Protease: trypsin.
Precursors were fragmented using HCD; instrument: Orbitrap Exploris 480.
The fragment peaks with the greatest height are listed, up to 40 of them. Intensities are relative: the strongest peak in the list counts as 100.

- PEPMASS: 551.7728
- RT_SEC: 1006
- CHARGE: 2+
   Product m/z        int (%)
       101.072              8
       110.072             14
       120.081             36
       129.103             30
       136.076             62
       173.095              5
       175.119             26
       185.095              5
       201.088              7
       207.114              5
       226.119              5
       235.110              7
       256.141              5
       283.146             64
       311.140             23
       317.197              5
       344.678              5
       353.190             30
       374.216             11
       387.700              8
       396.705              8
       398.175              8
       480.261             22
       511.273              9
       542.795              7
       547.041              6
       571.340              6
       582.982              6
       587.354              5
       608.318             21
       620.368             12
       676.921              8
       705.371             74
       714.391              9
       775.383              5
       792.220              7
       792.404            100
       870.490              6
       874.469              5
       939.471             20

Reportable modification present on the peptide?
Negative.

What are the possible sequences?
YFSPQYAAR (99%)

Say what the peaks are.
175.119 is y1 +R, 317.197 is y3 +AA, 480.261 is y4 +Y, 608.318 is y5 +Q, 705.371 is y6 +P, 353.190 is y6++, 792.404 is y7 +S, 396.705 is y7++, 939.471 is y8 +F, 311.140 is b2 +YF, 398.175 is b3 +S, 344.678 is y6-NH3++, 775.383 is y7-NH3, 387.700 is y7-H2O++, 283.146 is a2, 185.095 is SP internal, 207.114 is FS-CO internal, 226.119 is PQ internal, 235.110 is FS internal, 101.072 is immonium Q, 120.081 is immonium F, 136.076 is immonium Y

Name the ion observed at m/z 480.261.
The peak at m/z 480.261 is the ion y4, which here means the last 4 residues (YAAR), charge 1+.

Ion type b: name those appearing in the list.
b2 and b3.

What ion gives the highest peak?
Assignment for m/z 792.404: y7, i.e. the last 7 residues (SPQYAAR), charge 1+.